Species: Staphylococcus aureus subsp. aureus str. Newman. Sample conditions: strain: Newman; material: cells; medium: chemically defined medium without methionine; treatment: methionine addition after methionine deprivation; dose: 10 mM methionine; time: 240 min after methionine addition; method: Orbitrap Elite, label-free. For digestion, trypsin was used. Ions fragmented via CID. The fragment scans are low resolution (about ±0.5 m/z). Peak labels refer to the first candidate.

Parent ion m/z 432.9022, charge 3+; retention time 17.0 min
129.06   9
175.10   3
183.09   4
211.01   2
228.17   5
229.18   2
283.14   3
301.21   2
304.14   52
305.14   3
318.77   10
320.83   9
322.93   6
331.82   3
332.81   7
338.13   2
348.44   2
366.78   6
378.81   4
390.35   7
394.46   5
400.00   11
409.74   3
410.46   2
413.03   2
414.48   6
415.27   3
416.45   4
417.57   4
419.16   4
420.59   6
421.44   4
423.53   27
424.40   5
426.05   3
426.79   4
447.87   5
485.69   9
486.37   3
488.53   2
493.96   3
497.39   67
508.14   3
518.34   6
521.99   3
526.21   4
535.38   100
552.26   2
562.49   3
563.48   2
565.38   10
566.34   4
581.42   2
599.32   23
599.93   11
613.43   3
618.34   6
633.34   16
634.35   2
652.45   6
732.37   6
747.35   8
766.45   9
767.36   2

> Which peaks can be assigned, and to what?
{"y1 +R": 175.10, "y2 +E": 304.14, "y3 +D": 419.16, "y4 +V": 518.34, "y5 +D": 633.34, "y6 +V": 732.37, "y6(2+)": 366.78, "y8(2+) +TH": 485.69, "y9(2+) +V": 535.38, "y10(2+) +K": 599.32, "y10(3+)": 400.00, "b2 +VK": 228.17, "b5 +VTH": 565.38, "b9(2+)": 497.39, "b5 isotope": 566.34, "y5 isotope": 634.35}

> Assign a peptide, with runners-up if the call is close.
VKVTHVDVDER, probability 0.99

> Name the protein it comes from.
Ribonuclease R (rnr, A0A0H3KBL1), residues 694 to 704.

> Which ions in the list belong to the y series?
y1, y2, y3, y4, y5, y6, y8, y9 and y10.

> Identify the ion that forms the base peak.
Peak at m/z 535.38, assigned y9(2+): the last 9 residues (VTHVDVDER), charge 2+.